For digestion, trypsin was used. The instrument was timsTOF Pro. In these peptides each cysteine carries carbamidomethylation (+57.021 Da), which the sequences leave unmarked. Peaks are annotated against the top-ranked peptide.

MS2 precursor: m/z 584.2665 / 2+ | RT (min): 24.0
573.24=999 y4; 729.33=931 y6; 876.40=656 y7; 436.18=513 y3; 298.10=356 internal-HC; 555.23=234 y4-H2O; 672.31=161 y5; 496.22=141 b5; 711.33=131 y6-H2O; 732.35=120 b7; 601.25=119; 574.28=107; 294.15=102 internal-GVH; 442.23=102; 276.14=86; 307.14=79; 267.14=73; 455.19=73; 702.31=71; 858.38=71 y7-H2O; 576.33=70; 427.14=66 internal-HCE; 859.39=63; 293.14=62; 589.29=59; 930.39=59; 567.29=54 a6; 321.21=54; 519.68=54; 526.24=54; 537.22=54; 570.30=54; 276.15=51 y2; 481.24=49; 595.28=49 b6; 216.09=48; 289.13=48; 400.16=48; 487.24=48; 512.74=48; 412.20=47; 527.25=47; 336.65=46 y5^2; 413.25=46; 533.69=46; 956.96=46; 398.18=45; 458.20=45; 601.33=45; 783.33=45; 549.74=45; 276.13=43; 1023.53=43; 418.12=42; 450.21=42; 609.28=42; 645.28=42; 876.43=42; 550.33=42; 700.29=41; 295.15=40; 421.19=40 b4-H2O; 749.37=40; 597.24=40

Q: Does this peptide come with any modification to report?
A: No modification to report.

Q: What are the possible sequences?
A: SGFFGVHCEK
Match confidence: 0.99
Lower-ranked matches: -

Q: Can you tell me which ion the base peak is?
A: m/z 573.24 represents y4, namely the last 4 residues (HCEK), charge 1+.

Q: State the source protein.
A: Protein Z, vitamin K-dependent plasma glycoprotein a (LOC110511683, A0A8C7T3B6, Oncorhynchus mykiss), residues 124 to 133.

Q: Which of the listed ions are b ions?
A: b5, b6 and b7.